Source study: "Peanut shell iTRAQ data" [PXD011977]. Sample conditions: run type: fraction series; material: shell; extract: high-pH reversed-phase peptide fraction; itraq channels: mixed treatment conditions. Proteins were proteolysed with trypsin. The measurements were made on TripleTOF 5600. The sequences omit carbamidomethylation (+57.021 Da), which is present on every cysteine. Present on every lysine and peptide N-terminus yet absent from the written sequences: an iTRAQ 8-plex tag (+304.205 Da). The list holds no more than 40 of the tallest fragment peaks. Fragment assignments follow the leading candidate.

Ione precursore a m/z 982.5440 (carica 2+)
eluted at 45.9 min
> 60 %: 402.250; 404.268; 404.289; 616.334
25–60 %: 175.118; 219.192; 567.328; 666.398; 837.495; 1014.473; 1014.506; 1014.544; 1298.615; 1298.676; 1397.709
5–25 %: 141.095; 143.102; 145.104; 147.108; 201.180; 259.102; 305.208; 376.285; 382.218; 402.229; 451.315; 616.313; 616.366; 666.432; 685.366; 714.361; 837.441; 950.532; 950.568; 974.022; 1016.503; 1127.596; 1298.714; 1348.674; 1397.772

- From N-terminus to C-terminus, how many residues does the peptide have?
  Residue count: 14.

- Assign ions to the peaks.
  y1 at 175.118, a1 at 376.285, y3 at 402.250, b1 at 404.289, y5 at 616.334, b5 at 837.495, b6 at 950.568, prec-NH3^2 at 974.022, y8 at 1014.506, y9 at 1127.596, y11 at 1298.676, y12 at 1397.709

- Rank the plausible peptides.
  VYVGNLPWDVDNIR
Estimated confidence: secure